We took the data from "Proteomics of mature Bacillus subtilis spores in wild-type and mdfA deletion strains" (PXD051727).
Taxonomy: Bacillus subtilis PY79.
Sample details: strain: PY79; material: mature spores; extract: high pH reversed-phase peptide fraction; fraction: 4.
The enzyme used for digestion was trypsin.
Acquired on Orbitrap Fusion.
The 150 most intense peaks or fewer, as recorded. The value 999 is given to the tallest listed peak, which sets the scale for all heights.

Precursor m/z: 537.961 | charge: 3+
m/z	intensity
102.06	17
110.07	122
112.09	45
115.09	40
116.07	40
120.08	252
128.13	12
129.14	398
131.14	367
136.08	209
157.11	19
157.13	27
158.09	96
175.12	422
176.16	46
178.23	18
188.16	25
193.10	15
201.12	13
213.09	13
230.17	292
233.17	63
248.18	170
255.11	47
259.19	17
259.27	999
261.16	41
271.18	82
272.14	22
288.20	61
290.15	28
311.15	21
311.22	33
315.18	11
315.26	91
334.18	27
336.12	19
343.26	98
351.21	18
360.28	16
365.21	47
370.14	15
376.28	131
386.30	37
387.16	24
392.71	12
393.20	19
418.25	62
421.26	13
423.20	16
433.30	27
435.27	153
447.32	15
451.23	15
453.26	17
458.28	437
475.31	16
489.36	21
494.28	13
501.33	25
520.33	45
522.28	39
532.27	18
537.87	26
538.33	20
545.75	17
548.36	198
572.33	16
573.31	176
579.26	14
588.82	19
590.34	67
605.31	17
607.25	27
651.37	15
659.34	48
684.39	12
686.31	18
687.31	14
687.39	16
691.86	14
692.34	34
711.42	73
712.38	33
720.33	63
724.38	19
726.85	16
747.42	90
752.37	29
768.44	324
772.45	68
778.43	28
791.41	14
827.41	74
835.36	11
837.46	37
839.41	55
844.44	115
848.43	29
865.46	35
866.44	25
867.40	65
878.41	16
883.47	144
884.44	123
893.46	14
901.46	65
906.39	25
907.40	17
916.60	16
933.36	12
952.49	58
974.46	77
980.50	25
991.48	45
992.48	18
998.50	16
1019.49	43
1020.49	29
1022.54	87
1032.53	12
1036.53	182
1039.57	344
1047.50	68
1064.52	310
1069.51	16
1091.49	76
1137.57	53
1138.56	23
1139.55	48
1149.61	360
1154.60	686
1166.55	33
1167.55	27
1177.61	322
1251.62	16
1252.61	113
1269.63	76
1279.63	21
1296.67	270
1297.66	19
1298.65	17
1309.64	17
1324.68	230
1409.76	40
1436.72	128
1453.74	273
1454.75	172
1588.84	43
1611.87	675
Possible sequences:
  (tmt)-IDDRDGYLFLR, 99%
Elemental formula: C70[13C]4H115N18[15N]O21
Matched intensity: 63%
Cleavages seen: 10 of 10
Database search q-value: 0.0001
Protein match: Uncharacterized protein YugN (yugN, O05246)
Measured neutral mass: 1610.861 Da
Annotated peaks: 175.12 = y1, 288.20 = y2, 435.27 = y3, 548.36 = y4, 711.42 = y5, 768.44 = y6, 883.47 = y7, 1039.57 = y8, 1154.60 = y9, 1269.63 = y10, 343.26 = b1, 458.28 = b2, 573.31 = b3, 365.21 = b4++, 844.44 = b5, 901.46 = b6, 451.23 = b6++, 1064.52 = b7, 1177.61 = b8, 1324.68 = b9, 157.11 = y1-H2O, 158.09 = y1-NH3, 271.18 = y2-NH3, 418.25 = y3-NH3, 865.46 = y7-H2O, 866.44 = y7-NH3, 1022.54 = y8-NH3, 1137.57 = y9-NH3, 1251.62 = y10-H2O, 1252.61 = y10-NH3, 712.38 = b4-NH3, 827.41 = b5-NH3, 884.44 = b6-NH3, 1047.50 = b7-NH3, 315.26 = a1, 1036.53 = a7, 1149.61 = a8, 1611.87 = prec, 233.17 = internal-LF-CO, 261.16 = internal-LF, 272.14 = internal-DR, 334.18 = internal-GYL, 336.12 = internal-DGY, 387.16 = internal-DDR, 112.09 = imm. R-NH3, 120.08 = imm. F, 136.08 = imm. Y, 230.17 = whole tag, 128.13 = reporter ion, 129.14 = reporter ion, 131.14 = reporter ion